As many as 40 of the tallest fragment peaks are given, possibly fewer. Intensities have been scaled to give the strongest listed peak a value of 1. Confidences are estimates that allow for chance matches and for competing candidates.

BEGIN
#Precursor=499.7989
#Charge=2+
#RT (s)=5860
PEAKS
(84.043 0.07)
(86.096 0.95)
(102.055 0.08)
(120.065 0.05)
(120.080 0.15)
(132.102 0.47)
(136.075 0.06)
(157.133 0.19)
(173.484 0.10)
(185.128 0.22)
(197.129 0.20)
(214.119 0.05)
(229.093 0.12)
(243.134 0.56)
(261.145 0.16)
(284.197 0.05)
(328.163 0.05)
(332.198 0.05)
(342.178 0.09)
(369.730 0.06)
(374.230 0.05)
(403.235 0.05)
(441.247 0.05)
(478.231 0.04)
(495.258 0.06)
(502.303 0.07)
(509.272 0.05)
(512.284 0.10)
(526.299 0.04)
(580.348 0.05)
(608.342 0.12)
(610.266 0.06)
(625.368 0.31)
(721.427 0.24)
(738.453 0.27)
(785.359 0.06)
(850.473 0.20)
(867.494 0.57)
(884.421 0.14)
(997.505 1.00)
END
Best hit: ALVNNILEI (prob. 60%); or ALVNNLIEI (prob. 40%)
Mass alone cannot separate the I and L versions.
Fragment matches, taking the likeliest candidate:
ion	m/z
imm. L/I	86.096
b8	867.494
y2-H2O	243.134
y1	132.102
b6	625.368
b7	738.453
b7-NH3	721.427
b2	185.128
b8-NH3	850.473
a2	157.133
y2	261.145
b6-NH3	608.342
int NN	229.093
b5	512.284
int NNI	342.178
imm. E	102.055
imm. E-H2O	84.043
b5-NH3	495.258
int VNN	328.163
int LVNN	441.247
int VN	214.119
y3	374.230
b3	284.197

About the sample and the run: The sample derives from Homo sapiens. Conditions of this sample: run type: fraction series; strain: SK-N-MC expressing HLA-A*02:01; material: cells; health: Ewing sarcoma; treatment: untreated; extract: HLA class I peptides (bb7.2 immunoprecipitation); fraction: 3. No digest: the peptides were measured without adding a protease. The instrument was Orbitrap Fusion.